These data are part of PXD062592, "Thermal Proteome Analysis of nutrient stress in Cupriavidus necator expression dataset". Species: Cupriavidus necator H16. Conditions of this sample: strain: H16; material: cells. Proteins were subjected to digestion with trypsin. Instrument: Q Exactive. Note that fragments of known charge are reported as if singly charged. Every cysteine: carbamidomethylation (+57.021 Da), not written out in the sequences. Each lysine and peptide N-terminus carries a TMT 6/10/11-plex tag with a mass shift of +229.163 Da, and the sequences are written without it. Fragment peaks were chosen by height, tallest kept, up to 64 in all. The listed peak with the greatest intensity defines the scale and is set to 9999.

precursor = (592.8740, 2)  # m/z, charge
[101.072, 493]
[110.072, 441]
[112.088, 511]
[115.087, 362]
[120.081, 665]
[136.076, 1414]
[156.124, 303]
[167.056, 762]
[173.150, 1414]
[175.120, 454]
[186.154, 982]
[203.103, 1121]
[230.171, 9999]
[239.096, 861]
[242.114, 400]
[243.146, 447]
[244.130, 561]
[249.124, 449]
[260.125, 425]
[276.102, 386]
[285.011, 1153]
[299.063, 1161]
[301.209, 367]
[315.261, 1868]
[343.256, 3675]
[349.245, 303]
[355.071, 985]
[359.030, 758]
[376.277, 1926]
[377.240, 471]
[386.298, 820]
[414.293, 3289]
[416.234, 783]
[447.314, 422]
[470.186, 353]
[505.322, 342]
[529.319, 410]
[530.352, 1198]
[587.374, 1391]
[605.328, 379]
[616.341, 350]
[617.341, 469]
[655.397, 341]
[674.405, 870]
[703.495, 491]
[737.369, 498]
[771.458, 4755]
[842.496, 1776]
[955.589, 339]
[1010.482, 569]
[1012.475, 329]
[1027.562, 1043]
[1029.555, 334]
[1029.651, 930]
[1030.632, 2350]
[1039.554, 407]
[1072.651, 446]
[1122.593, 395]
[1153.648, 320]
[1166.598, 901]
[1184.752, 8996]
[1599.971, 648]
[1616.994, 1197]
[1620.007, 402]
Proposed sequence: LAPSGPGK
Posterior probability: 99%
Also possible: none found
Modified residues: only the fixed ones
Elemental formula: C48[13C]8H95N11[15N]2O14
Monoisotopic mass: 1183.7331 Da
Precursor error: +0.3 ppm
Intensity explained: 56%
Bonds covered: 6 of 7
Protein's organism: Cupriavidus necator
Order not fixed by the main ion series: P6-G7
Fragment ions: {"whole tag": 230.171, "int PSG": 242.114, "a1": 315.261, "b1": 343.256, "y1": 376.277, "a2": 386.298, "b2": 414.293, "y3": 530.352, "y4": 587.374, "b5": 655.397, "y5": 674.405, "y6": 771.458, "y7": 842.496, "precursor": 1184.752}